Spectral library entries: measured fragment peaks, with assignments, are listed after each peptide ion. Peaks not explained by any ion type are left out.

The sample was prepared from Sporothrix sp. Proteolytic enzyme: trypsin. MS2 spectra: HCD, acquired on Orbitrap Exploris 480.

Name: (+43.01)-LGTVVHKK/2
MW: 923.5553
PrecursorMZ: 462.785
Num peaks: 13
129.102 100 a1
130.086 15 y1-17
147.113 21 y1
157.095 21 b1
275.209 14 y2
384.739 11 y7^2
412.268 22 y3
454.278 61 precursor-17^2
511.336 22 y4
610.402 12 y5
711.452 13 y6
750.470 27 y7-18
768.473 71 y7
Confidence: 90%

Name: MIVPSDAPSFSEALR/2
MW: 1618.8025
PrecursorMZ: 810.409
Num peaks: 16
120.081 31 Imm-F
169.133 14 internal VP-28
175.119 27 y1
185.092 13 internal PS
197.129 20 internal VP
217.138 95 a2
245.133 91 b2
284.124 17 internal DAP
300.119 37 internal PSD
371.155 32 internal PSDA
638.813 41 y12^2
906.469 84 y8
977.507 39 y9
1092.540 18 y10
1179.574 40 y11
1276.613 100 y12
Confidence: 99%

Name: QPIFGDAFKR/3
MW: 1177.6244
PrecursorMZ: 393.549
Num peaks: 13
120.081 100 Imm-F
175.119 58 y1
208.110 13 b2-18
209.093 10 b2-17
261.165 14 y4^2
303.216 14 y2
347.189 14 y6^2
420.723 15 y7^2
450.283 16 y3
468.268 10 b4-18
521.319 14 y4
693.365 20 y6
840.438 12 y7
Confidence: 99%